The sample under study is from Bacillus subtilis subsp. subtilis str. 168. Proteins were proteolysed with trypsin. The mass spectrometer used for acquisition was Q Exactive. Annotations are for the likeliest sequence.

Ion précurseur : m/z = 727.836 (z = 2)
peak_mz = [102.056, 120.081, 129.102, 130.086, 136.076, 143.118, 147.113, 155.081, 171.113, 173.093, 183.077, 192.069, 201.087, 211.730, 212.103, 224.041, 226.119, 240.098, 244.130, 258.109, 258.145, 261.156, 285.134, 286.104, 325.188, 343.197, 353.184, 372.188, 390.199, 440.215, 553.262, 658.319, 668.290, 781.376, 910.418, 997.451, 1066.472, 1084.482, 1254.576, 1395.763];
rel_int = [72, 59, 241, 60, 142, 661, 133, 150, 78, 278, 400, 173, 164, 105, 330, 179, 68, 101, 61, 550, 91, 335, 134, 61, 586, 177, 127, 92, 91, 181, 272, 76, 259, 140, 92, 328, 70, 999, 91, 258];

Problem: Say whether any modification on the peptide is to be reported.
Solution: No, none to report.

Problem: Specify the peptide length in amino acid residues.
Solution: A total of 13 residues.

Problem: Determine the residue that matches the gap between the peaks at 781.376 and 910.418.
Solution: The separation is 129.042, consistent with glutamate (E) at residue mass 129.043.

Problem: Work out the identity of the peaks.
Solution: [(147.113, "y1 +K"), (261.156, "y2 +N"), (390.199, "y3 +E"), (553.262, "y4 +Y"), (668.290, "y5 +D"), (781.376, "y6 +I"), (910.418, "y7 +E"), (997.451, "y8 +S"), (1084.482, "y9 +S"), (1254.576, "y11 +GI"), (201.087, "b2 +EA"), (258.109, "b3 +G"), (129.102, "y1-H2O"), (130.086, "y1-NH3"), (244.130, "y2-NH3"), (372.188, "y3-H2O"), (1066.472, "y9-H2O"), (183.077, "b2-H2O"), (240.098, "b3-H2O"), (353.184, "b4-H2O"), (440.215, "b5-H2O"), (102.056, "a1"), (173.093, "a2"), (143.118, "GI-CO internal"), (171.113, "GI internal"), (258.145, "GIS internal"), (136.076, "immonium Y")]

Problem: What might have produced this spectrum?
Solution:
1) EAGISSEIDYENK	very high

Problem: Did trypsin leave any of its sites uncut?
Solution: No, none.

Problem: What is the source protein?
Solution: Histidine--tRNA ligase (hisS, O32039), residues 354 to 366.

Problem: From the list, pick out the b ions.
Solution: b2 and b3.

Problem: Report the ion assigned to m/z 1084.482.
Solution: Peak m/z 1084.482 -> y9: the last 9 residues (SSEIDYENK), charge 1+.